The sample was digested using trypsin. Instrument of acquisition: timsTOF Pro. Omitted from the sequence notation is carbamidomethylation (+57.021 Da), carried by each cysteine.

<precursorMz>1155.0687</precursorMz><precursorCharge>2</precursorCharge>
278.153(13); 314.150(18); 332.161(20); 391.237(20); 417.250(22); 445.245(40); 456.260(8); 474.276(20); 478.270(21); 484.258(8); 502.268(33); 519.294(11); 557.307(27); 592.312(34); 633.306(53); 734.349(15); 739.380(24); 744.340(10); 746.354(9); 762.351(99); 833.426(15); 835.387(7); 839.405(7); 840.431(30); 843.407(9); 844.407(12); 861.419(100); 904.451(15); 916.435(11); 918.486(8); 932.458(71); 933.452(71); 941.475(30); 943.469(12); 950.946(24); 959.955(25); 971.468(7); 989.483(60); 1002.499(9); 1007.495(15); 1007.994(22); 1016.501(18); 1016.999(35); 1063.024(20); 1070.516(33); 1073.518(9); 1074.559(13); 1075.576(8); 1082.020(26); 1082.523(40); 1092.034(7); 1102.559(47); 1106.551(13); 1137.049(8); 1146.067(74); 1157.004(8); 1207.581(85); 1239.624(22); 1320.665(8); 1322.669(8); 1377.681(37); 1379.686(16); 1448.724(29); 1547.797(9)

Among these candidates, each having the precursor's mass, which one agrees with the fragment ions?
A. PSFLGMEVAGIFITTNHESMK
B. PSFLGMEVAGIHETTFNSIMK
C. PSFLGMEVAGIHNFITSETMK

Answer: B
The counts of b and y ions that match are 20 for A, 30 for B and 22 for C.

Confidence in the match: 0.99
Interpreted peaks: y2 278.153; y3 391.237; y4 478.270; y5 592.312; y6 739.380; y7 840.431; y8 941.475; y9 1070.516; y10 1207.581; y11 1320.665; y12 1377.681; y13 1448.724; y14 1547.797; y16++ 904.451; y19++ 1063.024; y20++ 1106.551; b3 332.161; b4 445.245; b5 502.268; b6 633.306; b7 762.351; b8 861.419; b9 932.458; b10 989.483; b11 1102.559; b12 1239.624; b17++ 916.435; b18++ 959.955; b19++ 1016.501; b20++ 1082.020; b3-H2O 314.150; b5-H2O 484.258; b7-H2O 744.340; b8-H2O 843.407; b10-H2O 971.468; b18-H2O++ 950.946; b19-H2O++ 1007.495; b19-NH3++ 1007.994; b20-NH3++ 1073.518; a4 417.250; a5 474.276; a8 833.426; parent-H2O++ 1146.067; b19++ 13C 1016.999; b20++ 13C 1082.523